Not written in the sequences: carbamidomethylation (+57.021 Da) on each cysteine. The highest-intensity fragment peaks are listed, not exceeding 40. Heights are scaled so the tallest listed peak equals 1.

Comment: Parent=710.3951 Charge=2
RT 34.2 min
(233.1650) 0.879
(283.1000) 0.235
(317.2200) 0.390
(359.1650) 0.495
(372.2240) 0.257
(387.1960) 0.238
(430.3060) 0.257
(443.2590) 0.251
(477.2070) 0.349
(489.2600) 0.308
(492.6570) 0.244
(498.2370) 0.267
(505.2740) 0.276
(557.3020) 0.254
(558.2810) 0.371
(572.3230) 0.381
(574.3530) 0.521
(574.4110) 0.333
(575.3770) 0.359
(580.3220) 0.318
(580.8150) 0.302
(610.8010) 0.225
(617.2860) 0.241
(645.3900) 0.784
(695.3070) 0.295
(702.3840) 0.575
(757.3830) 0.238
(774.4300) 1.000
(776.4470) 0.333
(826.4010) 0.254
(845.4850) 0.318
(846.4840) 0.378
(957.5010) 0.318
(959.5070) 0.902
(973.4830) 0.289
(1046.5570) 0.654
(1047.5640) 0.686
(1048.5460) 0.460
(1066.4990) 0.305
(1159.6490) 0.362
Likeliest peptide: FLLSNAEAGSIIGK 99%
Molecular formula: C64H106N16O20 | Calculated mass: 1418.7769 Da | Precursor error: -0.9 ppm | Matched intensity: 49% | Backbone bonds with an ion: 9 of 13 | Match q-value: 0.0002 | Precursor neutral mass: 1418.776 Da | Order taken from the database: F1-L2, G9-S10, I12-K14
Fragment annotation: 317.22 [y(3)] | 430.31 [y(4)] | 574.35 [y(6)] | 645.39 [y(7)] | 774.43 [y(8)] | 845.49 [y(9)] | 959.51 [y(10)] | 1046.56 [y(11)] | 1159.65 [y(12)] | 580.32 [y(12)(2+)] | 443.26 [b(4)-H2O] | 557.30 [b(5)-H2O] | 757.38 [b(7)-H2O] | 233.17 [a(2)] | 1047.56 [y(11) M+1]

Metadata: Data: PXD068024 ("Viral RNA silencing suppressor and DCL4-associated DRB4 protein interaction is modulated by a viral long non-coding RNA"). Organism of origin: Nicotiana benthamiana. Experimental condition: material: leaf; treatment: TurboID-EYFP-p14 (bait); extract: streptavidin enrichment of biotinylated proteins; dose: 200 µM biotin; time: 40 h post-infiltration plus 6 h biotin; method: timsTOF Pro 2, DDA. Digestion protease: trypsin.